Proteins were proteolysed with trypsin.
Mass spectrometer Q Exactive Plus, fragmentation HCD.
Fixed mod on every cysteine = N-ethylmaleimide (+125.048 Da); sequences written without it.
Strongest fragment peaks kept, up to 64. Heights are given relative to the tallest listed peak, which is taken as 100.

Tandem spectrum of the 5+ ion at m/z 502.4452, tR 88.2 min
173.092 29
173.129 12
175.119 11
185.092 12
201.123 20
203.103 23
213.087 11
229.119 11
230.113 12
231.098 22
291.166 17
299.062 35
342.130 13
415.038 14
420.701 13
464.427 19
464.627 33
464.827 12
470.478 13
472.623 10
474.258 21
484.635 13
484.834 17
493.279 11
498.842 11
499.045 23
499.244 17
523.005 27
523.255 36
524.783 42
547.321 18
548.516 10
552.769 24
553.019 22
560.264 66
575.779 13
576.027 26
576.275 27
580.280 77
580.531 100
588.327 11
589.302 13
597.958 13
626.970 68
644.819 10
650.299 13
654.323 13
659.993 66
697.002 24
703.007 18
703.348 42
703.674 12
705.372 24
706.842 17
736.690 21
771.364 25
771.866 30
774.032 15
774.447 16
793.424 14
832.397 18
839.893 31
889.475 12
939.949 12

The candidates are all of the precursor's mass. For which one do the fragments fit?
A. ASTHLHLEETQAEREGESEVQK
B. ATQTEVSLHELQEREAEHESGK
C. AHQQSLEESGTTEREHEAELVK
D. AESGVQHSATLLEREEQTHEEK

The answer is B, ATQTEVSLHELQEREAEHESGK. Match counts for b and y ions: 1 for A, 14 for B, 0 for C and 2 for D.

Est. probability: 99%
Fragment matches: {"y3+": 291.166, "y11++": 650.299, "y12++": 706.842, "y13++": 771.364, "y14++": 839.893, "y14+++": 560.264, "y15+++": 597.958, "y16++": 939.949, "y16+++": 626.970, "y17+++": 659.993, "y18+++": 703.007, "y19+++": 736.690, "b2+": 173.092, "b18+++": 697.002, "prec-H2O^5": 498.842, "prec-NH3^5": 499.045, "internal LHEL": 493.279, "prec-NH3^5 M+1": 499.244, "y13++ M+1": 771.866}